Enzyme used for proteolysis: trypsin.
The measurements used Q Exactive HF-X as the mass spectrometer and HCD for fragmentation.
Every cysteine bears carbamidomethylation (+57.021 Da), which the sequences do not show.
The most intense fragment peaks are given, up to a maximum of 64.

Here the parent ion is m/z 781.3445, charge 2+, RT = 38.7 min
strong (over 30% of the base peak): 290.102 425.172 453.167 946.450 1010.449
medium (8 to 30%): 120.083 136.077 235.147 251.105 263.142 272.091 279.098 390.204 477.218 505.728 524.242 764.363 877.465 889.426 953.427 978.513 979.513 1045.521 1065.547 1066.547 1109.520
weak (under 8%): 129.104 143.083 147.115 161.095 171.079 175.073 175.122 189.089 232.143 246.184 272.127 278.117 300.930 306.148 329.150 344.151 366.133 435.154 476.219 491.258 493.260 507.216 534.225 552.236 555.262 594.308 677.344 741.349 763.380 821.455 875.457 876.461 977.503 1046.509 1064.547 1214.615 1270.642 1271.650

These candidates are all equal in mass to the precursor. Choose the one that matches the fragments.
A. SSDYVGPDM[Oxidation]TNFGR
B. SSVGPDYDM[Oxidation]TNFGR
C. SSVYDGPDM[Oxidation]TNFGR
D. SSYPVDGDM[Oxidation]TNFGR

A: SSDYVGPDM[Oxidation]TNFGR.

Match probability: 0.99
Assigned peaks: 1010.449 -> y9, 290.102 -> b3, 946.450 -> y9-CH4SO, 425.172 -> a4, 453.167 -> b4, 953.427 -> y8, 136.077 -> immonium Y, 272.091 -> b3-H2O, 1109.520 -> y10, 505.728 -> y9(2+), 477.218 -> y8(2+), 889.426 -> y8-CH4SO, 120.083 -> immonium F, 524.242 -> a5, 1045.521 -> y10-CH4SO, 263.142 -> internal YV, 235.147 -> internal YV-CO, 552.236 -> b5, 555.262 -> y10(2+), 677.344 -> y6-CH4SO, 232.143 -> y2, 741.349 -> y6, 534.225 -> b5-H2O, 366.133 -> internal SDY, 175.122 -> y1, 435.154 -> b4-H2O, 594.308 -> y5, 493.260 -> y4, 175.073 -> b2